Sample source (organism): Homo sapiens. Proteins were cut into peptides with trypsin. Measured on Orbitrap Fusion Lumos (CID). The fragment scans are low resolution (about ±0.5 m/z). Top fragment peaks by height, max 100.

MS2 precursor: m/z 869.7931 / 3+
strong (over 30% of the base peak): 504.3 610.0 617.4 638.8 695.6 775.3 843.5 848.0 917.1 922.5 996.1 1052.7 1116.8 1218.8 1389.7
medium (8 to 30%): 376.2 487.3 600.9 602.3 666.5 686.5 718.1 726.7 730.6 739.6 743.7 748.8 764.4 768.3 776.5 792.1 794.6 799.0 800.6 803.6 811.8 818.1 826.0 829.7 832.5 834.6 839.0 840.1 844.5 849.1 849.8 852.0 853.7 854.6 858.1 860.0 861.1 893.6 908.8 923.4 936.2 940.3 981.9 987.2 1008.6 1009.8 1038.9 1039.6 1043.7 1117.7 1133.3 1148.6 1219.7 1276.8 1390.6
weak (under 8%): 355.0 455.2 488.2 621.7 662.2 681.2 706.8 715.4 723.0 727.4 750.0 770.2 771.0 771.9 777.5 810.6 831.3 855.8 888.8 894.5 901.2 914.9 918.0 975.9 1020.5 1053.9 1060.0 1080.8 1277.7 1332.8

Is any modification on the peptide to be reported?
Yes, it bears a TMT 6/10/11-plex tag on K19.

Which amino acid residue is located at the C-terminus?
K, that is, lysine.

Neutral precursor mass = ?
Result 2606.357 Da; calc: (m/z − 1.00728) × 3.

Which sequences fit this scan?
#1 INDRFEFPEQLPLDEFLQK[TMT6plex] (prob. 99%)

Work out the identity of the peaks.
y1 +K[TMT6plex]	376.2
y2 +Q	504.3
y3 +L	617.4
y4 +F	764.4
y5 +E	893.6
y6 +D	1008.6
y8 +PL	1218.8
y8++	610.0
y9++ +L	666.5
y10++ +Q	730.6
y12++ +PE	843.5
y13++ +F	917.1
y16++ +RFE	1133.3
b6	775.3
b9 +FPE	1148.6
b10 +Q	1276.8
b10++	638.8
b11 +L	1389.7
b11++	695.6
b13++ +PL	800.6
b14++ +D	858.1
b16++ +EF	996.1
b17++ +L	1052.7
b18++ +Q	1116.8
y2-NH3	487.3
y12-H2O++	834.6
b11-H2O++	686.5
b16-H2O++	987.2
b17-H2O++	1043.7
b7 or b15++	922.5
y2-NH3 M+1	488.2
y6 M+1	1009.8
y8 M+1	1219.7
b10 M+1	1277.7
b11 M+1	1390.6

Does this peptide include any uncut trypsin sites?
1; cleavage was missed after R4.

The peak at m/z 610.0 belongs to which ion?
m/z 610.0, ion y8++, the last 8 residues (PLDEFLQK), charge 2+.

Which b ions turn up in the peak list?
b6, b9, b10, b11, b13, b14, b16, b17 and b18.

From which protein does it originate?
Ubiquitin carboxyl-terminal hydrolase 7 (USP7, Q93009), residues 421 to 439.